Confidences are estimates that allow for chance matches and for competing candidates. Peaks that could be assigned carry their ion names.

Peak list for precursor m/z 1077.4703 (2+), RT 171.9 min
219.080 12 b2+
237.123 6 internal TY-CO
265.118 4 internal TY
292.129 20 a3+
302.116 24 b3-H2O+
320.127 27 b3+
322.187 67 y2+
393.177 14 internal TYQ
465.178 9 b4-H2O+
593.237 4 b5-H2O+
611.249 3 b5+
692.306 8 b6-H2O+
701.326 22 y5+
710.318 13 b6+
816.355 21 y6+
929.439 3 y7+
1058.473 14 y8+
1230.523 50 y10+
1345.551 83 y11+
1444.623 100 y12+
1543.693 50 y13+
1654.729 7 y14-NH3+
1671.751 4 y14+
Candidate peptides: {"SMTYQVVDGDEIDTYDFR": 0.99}
Modified residues: none; Molecular formula: C93H136N22O35S; Theoretical neutral mass: 2152.9259 Da; Explained intensity: 100%; Stretches of unproven order: S1-M2, G9-D10, T14-D16, F17-R18

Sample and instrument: Source organism: Pseudomonas putida KT2440. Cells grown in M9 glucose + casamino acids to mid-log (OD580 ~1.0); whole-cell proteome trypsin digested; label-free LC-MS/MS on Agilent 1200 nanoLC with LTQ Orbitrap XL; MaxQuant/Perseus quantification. Recorded for this sample: strain: PaW85 (KT2440 isogenic); material: whole cells; genotype: truA deletion; medium: M9 glucose + casamino acids; time: mid-log phase. Peptides were produced with trypsin as the protease. Tandem mass spectra were obtained on LTQ Orbitrap XL.